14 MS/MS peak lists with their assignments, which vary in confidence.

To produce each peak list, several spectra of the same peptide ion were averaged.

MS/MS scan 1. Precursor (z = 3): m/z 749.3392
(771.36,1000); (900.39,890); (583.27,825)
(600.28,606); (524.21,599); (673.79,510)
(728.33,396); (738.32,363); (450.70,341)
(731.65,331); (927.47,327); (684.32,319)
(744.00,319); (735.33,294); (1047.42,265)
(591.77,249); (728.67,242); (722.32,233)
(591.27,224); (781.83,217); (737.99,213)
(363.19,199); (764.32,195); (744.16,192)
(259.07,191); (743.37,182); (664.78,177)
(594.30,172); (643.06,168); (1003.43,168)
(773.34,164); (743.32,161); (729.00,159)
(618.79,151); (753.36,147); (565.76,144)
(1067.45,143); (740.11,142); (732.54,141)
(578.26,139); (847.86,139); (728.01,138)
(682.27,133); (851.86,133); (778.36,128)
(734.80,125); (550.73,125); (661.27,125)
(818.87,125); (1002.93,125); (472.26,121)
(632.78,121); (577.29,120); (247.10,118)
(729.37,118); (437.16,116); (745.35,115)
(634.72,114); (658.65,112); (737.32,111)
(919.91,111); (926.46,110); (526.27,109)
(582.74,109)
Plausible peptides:
1) IETLHNAFN(deam)SAM(ox)ESTGYTSR [0.80]
2) IETLHN(deam)AFNSAM(ox)ESTGYTSR [0.10]
Peak identities (first sequence): y3 (363.19); y8²⁺ (450.70); y9²⁺ (524.21); y10-H2O²⁺ (550.73); y5 (583.27); b11-H2O²⁺ (591.27); b11-NH3²⁺ (591.77); b5 (594.30); b11²⁺ (600.28); b12-H2O²⁺ (664.78); b12²⁺ (673.79); y6 (684.32); b13²⁺ (738.32); parent-H2O³⁺ (743.32); y7-H2O (753.36); y7 (771.36); b14²⁺ (781.83); b16-H2O²⁺ (851.86); y8 (900.39); b8 (926.46); y9 (1047.42)

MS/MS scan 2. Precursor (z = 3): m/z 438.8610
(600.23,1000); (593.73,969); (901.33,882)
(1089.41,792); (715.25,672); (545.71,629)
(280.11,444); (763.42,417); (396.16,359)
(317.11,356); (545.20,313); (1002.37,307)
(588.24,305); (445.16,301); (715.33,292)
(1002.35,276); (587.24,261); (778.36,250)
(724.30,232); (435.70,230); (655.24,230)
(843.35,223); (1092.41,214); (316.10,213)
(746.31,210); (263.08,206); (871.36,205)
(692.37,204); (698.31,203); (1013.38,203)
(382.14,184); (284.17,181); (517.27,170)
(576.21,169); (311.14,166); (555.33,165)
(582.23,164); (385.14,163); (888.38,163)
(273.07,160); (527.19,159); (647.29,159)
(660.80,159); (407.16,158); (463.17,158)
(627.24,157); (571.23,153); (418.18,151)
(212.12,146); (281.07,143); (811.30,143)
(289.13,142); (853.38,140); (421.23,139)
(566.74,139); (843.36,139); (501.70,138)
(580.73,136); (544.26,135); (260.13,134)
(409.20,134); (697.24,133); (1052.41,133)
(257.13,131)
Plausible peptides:
1) KPSTWDHFC(cam)H [0.99]
Matched intensity: 47%
Residues the ladder does not order: C9-H10
Peak identities: y2 (316.10); y9³⁺ (396.16); b7-NH3²⁺ (418.18); y3-H2O (445.16); y3 (463.17); y7²⁺ (501.70); y8²⁺ (545.20); b9-H2O²⁺ (571.23); y4-H2O (582.23); int. PSTWD (587.24); y9²⁺ (593.73); y4 (600.23); y5-H2O (697.24); b6-NH3 (698.31); y5 (715.25); b6 (715.33); int. PSTWDH (724.30); y6 (901.33); y7 (1002.37); y8 (1089.41)

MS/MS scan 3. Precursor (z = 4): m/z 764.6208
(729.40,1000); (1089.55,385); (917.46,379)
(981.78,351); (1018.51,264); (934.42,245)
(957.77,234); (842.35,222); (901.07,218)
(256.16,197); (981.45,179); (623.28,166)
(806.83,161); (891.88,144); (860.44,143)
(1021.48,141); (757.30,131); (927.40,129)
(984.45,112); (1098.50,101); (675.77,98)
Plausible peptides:
1) IAAVC(cam)NDASIAHSEHQYVATGMPTEAALK [0.90]
Matched intensity: 72%
Residues the ladder does not order: C5-Y17, P23-K29
Peak identities: b3 (256.16); b17³⁺ (623.28); y7 (729.40); y8 (860.44); y25³⁺ (901.07); y9 (917.46); y27³⁺ (957.77); y28³⁺ (981.45); y28³⁺+i (981.78); y10 (1018.51); y11 (1089.55); b21²⁺ (1098.50)

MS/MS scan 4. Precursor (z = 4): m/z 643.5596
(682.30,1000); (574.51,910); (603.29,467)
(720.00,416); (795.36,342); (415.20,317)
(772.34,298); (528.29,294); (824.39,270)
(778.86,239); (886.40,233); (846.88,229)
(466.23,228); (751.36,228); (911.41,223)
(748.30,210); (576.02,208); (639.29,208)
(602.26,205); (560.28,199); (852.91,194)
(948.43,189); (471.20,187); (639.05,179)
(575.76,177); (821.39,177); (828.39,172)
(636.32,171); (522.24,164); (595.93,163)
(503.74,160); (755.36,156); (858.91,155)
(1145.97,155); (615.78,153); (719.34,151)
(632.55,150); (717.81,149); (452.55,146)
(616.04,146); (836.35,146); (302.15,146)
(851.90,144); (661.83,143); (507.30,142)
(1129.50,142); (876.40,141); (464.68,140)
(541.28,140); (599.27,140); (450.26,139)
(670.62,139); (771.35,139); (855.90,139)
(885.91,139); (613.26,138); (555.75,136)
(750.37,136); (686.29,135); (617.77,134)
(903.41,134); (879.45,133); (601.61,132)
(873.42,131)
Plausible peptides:
1) IYHIPQEFGDHDLANAFHSFGR [0.90]
Matched intensity: 37%
Residues the ladder does not order: I1-Y2, P5-F8, G9-D12, A14-N15, S19-R22
Peak identities: y5²⁺ (302.15); y4 (466.23); y9²⁺ (503.74); y10²⁺ (560.28); y20⁴⁺ (574.51); y5 (603.29); parent-H2O⁴⁺ (639.05); parent-NH3⁴⁺ (639.29); y18³⁺ (682.30); b12-H2O²⁺ (717.81); y19³⁺ (720.00); y6 (750.37); y14²⁺ (772.34); y7 (821.39); b16²⁺ (911.41)

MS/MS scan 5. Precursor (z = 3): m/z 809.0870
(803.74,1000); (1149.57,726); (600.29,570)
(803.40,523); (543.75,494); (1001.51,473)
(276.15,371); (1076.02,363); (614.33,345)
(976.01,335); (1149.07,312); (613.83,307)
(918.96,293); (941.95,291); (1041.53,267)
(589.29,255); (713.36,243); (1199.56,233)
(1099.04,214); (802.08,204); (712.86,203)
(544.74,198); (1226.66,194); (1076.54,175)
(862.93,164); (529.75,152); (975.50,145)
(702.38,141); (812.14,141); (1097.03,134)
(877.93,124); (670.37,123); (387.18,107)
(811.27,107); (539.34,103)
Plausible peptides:
1) KTDMLLSC(cam)HLPKPLAVSEEEK [0.90]
Matched intensity: 74%
Residues the ladder does not order: T2-M4, S7-H9, P11-K12, P13-E19, E20-K21
Peak identities: y2 (276.15); y3-H2O (387.18); b9²⁺ (543.75); b5 (589.29); b10²⁺ (600.29); y11²⁺ (613.83); y11²⁺+i (614.33); y12²⁺ (670.37); b6 (702.38); b12²⁺ (712.86); b12²⁺+i (713.36); parent-NH3³⁺ (803.40); parent-NH3³⁺+i (803.74); y16²⁺ (918.96); y17²⁺ (975.50); y17²⁺+i (976.01); y9 (1001.51); y20²⁺ (1149.07); y20²⁺+i (1149.57); b10 (1199.56); y11 (1226.66)

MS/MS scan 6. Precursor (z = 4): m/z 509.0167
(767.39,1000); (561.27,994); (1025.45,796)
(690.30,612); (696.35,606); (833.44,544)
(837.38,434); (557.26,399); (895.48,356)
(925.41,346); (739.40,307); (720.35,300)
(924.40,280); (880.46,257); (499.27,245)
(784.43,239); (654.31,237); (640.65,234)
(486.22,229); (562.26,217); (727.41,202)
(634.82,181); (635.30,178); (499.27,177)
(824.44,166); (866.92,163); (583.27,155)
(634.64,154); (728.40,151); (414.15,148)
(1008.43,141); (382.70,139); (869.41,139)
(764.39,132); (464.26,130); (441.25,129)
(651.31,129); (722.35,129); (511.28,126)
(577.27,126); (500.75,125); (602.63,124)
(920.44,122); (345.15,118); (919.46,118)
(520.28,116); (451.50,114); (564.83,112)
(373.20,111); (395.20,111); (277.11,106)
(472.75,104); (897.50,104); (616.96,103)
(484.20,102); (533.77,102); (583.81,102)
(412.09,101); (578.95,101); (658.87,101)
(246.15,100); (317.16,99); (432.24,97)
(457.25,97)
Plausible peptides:
1) IAVDRDPIKTSFEEWAR [0.99]
Matched intensity: 44%
Protein: Photosystem I P700 chlorophyll a apoprotein A1 (psaA, P04966)
Residues: 12-28
Residues the ladder does not order: V3-P7, A16-R17
Peak identities: y2 (246.15); y3 (432.24); int. DRDP (484.20); int. VDRD (486.22); y4 (561.27); y4+i (562.26); y9²⁺ (577.27); y15³⁺ (616.96); y16³⁺ (640.65); y5 (690.30); a7 (739.40); b7 (767.39); y6 (837.38); y14-NH3²⁺ (866.92); b8 (880.46); y7 (924.40); y8-NH3 (1008.43); y8 (1025.45)

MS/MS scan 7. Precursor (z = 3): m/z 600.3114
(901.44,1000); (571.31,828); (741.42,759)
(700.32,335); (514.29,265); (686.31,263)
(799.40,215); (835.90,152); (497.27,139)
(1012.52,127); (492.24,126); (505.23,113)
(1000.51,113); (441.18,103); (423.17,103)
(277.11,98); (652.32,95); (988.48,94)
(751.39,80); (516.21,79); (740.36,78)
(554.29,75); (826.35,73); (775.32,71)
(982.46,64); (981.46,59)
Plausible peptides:
1) IFEYFVVC(cam)GLGPEIR [0.90]
Matched intensity: 70%
Residues the ladder does not order: I1-F5, G9-L10, P12-R15
Peak identities: int. FE (277.11); y4-NH3 (497.27); y4 (514.29); y5-NH3 (554.29); y5 (571.31); b5 (700.32); y7 (741.42); b6 (799.40); y8 (901.44); y9 (1000.51)

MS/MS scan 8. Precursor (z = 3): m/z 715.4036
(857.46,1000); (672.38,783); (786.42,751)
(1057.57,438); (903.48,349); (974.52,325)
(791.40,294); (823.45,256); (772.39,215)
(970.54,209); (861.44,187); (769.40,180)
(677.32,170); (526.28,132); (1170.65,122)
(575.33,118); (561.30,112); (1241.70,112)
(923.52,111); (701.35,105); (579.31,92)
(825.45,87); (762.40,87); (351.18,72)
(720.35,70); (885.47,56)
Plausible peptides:
1) IAAGFTTGAIAISIANPTDLVK [0.90]
Matched intensity: 78%
Residues the ladder does not order: I1-T6, T7-I10, T18-K22
Peak identities: int. PTDLV (526.28); b6 (561.30); y5 (575.33); y6 (672.38); b8-H2O (701.35); y7-NH3 (769.40); b9-H2O (772.39); y7 (786.42); y8 (857.46); b10-H2O (885.47); b10 (903.48); y9 (970.54); b11 (974.52); y10 (1057.57); y11 (1170.65); y12 (1241.70)

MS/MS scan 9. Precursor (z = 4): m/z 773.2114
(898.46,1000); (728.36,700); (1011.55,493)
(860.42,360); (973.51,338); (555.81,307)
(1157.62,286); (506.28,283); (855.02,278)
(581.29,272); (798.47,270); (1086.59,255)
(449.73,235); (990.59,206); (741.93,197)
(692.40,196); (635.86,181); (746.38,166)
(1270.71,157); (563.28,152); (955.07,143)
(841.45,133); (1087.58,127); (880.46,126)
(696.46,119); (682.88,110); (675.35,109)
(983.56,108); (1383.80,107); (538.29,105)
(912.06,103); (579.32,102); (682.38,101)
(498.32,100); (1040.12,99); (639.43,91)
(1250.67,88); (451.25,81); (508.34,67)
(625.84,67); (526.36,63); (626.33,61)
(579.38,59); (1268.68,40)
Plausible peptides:
1) HIGSSVFLGLVASIILVLLAILNAHSLYR [0.99]
Matched intensity: 93%
Residues the ladder does not order: H1-V6, L27-R29
Peak identities: b9²⁺ (449.73); y3 (451.25); b10²⁺ (506.28); y4 (538.29); b11²⁺ (555.81); b6-H2O (563.28); y10²⁺ (579.32); b6 (581.29); b13-H2O²⁺ (625.84); b13-H2O²⁺+i (626.33); y11²⁺ (635.86); y5 (675.35); b14-H2O²⁺ (682.38); b14-H2O²⁺+i (682.88); y12²⁺ (692.40); b7 (728.36); y13²⁺ (741.93); y6 (746.38); y14²⁺ (798.47); b8 (841.45); y15²⁺ (855.02); y7 (860.42); b9-H2O (880.46); b9 (898.46); y17²⁺ (955.07); y8 (973.51); a10 (983.56); y18²⁺ (990.59); b10 (1011.55); y19²⁺ (1040.12); y9 (1086.59); y9+i (1087.58); y10 (1157.62); b13-H2O (1250.67); b13 (1268.68); y11 (1270.71); y12 (1383.80)

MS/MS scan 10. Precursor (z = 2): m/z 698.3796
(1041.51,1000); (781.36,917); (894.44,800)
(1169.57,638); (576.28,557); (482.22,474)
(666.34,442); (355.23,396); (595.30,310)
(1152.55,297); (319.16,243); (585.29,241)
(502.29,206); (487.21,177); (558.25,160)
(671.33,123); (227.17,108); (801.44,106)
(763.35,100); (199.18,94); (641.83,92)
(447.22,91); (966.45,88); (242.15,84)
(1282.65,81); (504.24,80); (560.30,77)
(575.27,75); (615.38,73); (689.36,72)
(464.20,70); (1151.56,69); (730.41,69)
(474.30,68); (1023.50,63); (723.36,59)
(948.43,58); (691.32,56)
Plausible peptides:
1) IIQFLDALYN(deam)GK [0.99]
Matched intensity: 89%
Residues the ladder does not order: N10-K12
Peak identities: a2 (199.18); b2 (227.17); int. IQ (242.15); y3 (319.16); b3 (355.23); int. FLDA (447.22); y4-H2O (464.20); a4 (474.30); y4 (482.22); b4 (502.29); int. QFLD (504.24); y10-H2O²⁺ (576.28); y10²⁺ (585.29); y5 (595.30); b5 (615.38); y11²⁺ (641.83); y6 (666.34); b6 (730.41); y7-H2O (763.35); y7 (781.36); b7 (801.44); y8 (894.44); y9-H2O (1023.50); y9 (1041.51); y10-H2O (1151.56); y10-NH3 (1152.55); y10 (1169.57); y11 (1282.65)

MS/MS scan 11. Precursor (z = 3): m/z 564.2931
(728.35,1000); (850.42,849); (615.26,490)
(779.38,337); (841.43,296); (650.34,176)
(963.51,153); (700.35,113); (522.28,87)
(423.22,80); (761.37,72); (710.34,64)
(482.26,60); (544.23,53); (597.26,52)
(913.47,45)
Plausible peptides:
1) KADGN(deam)GALIAEQVFEK [0.99]
Matched intensity: 99%
Residues the ladder does not order: K1-G6, F14-K16
Peak identities: y3 (423.22); y8²⁺ (482.26); y4 (522.28); b6 (544.23); b7-H2O (597.26); b7 (615.26); y5 (650.34); a8 (700.35); b8-H2O (710.34); b8 (728.35); y6-H2O (761.37); y6 (779.38); b9 (841.43); y7 (850.42); y8 (963.51)

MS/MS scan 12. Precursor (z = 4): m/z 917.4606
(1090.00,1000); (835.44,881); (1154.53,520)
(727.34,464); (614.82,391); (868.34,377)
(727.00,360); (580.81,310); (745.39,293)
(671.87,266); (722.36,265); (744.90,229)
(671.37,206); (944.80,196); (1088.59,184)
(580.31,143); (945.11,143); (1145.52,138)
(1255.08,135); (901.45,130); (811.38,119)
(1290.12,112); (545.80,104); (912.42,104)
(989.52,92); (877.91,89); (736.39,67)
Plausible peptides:
1) KDTITYIPGVASIEPSELMSYLQDTDTTSVVHR [0.90]
Matched intensity: 86%
Residues the ladder does not order: K1-Y6, S12-I13, P15-E17, L18-M19, S20-R33
Peak identities: b11²⁺ (580.31); b12-H2O²⁺ (614.82); b13-H2O²⁺ (671.37); b13-NH3²⁺ (671.87); b6 (722.36); y19³⁺ (727.00); y19³⁺+i (727.34); b14-NH3²⁺ (736.39); b14²⁺ (744.90); b14²⁺+i (745.39); y14²⁺ (811.38); b7 (835.44); b17²⁺ (901.45); y25³⁺ (912.42); y26³⁺ (944.80); y26³⁺+i (945.11); b9 (989.52); b10 (1088.59); y19²⁺ (1090.00); y20-H2O²⁺ (1145.52); y20²⁺ (1154.53); y23²⁺ (1290.12)

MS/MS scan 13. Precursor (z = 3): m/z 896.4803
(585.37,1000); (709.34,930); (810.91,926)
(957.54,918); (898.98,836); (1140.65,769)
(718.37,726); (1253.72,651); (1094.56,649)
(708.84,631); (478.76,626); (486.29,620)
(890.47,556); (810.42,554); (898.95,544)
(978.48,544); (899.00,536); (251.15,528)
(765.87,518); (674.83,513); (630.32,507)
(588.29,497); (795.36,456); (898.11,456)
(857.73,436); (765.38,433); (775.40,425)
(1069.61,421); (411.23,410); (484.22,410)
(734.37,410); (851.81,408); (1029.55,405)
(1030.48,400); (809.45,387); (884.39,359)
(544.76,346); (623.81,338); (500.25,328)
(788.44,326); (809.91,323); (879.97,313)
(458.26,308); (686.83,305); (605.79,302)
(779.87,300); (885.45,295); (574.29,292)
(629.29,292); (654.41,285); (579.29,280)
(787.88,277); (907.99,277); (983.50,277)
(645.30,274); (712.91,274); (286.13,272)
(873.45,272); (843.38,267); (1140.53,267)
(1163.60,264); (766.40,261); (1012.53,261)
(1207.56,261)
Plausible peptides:
1) HLLHEGSVGSSAATSIAIFSHVTPIR [0.99]
Matched intensity: 54%
Residues the ladder does not order: H1-L2, H4-E5, G6-S7, G9-A12, T14-S15, T23-R26
Peak identities: b2 (251.15); y8²⁺ (478.76); y4 (486.29); b10-H2O²⁺ (500.25); b12-H2O²⁺ (579.29); y5 (585.37); b12²⁺ (588.29); b13²⁺ (623.81); b5 (630.32); b15-H2O²⁺ (708.84); b15-H2O²⁺+i (709.34); y13-NH3²⁺ (712.91); b16-H2O²⁺ (765.38); b16-H2O²⁺+i (765.87); y23³⁺ (775.40); y7 (809.45); b17²⁺ (809.91); b17²⁺+i (810.42); b17²⁺+2i (810.91); b8 (873.45); parent-H2O³⁺ (890.47); y18-H2O²⁺ (898.98); y18²⁺ (907.99); y19²⁺ (957.54); b20²⁺ (983.50); y21²⁺ (1029.55); y9 (1069.61); y10 (1140.65); y11 (1253.72)

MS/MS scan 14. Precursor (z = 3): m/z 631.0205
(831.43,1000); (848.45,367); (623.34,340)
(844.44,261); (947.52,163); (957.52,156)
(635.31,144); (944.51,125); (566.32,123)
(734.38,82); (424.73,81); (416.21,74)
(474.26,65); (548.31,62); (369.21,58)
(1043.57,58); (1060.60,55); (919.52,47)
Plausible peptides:
1) HITTLGPQVLPVSEMLR [0.90]
Matched intensity: 85%
Residues the ladder does not order: H1-L5, P7-Q8, S13-R17
Peak identities: y7²⁺ (416.21); b8²⁺ (424.73); b9²⁺ (474.26); b5-H2O (548.31); b5 (566.32); b6 (623.34); y5 (635.31); y6 (734.38); y7 (831.43); b8 (848.45); a9 (919.52); y8 (944.51); b9 (947.52); y9 (1043.57); b10 (1060.60)

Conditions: Biological source: Zea mays. Fragmentation method: CID.